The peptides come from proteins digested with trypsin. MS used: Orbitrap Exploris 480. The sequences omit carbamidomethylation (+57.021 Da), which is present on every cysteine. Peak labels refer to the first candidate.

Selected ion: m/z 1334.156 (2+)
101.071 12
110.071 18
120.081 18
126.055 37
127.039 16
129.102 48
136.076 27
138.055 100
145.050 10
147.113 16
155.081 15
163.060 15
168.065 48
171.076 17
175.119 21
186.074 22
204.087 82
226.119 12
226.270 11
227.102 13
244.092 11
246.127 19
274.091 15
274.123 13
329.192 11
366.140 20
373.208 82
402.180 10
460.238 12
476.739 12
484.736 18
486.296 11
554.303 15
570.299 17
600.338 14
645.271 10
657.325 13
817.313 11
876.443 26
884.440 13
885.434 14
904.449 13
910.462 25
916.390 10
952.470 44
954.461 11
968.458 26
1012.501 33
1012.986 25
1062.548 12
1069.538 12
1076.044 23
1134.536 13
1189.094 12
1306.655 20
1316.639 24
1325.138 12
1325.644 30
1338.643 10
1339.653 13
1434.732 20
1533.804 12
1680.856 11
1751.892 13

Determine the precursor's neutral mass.
Neutral mass = 2 × (m/z − 1.00728) = 2666.297 Da.

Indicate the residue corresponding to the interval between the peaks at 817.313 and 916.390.
Observed difference: 99.077. Matching residue: valine (V). Residue mass: 99.068.

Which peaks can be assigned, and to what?
- Imm-Q, 101.071
- Imm-F, 120.081
- y1-H2O, 129.102
- y1, 147.113
- internal DGA, 244.092
- a2, 246.127
- b2, 274.123
- y3, 373.208
- b3, 402.180
- internal KETT, 460.238
- y4, 486.296
- y5, 600.338
- b6, 645.271
- b8, 817.313
- y7, 876.443
- b9, 916.390
- y20++, 1076.044
- y22-NH3++, 1189.094
- y11, 1306.655
- prec-H2O++, 1325.138
- prec-NH3++, 1325.644
- y12, 1434.732
- y13, 1533.804
- y14, 1680.856
- y15, 1751.892

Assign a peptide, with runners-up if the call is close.
CLQDGAGDVAFVKETTVFENLPEK
Posterior probability: 0.99
Not ruled out: nothing close

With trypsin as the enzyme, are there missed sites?
Yes, 1: after K13.

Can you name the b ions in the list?
b2, b3, b6, b8 and b9.

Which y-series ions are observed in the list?
y1, y3, y4, y5, y7, y11, y12, y13, y14, y15 and y20.

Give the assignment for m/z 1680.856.
It is y14 at m/z 1680.856: the last 14 residues (FVKETTVFENLPEK), charge 1+.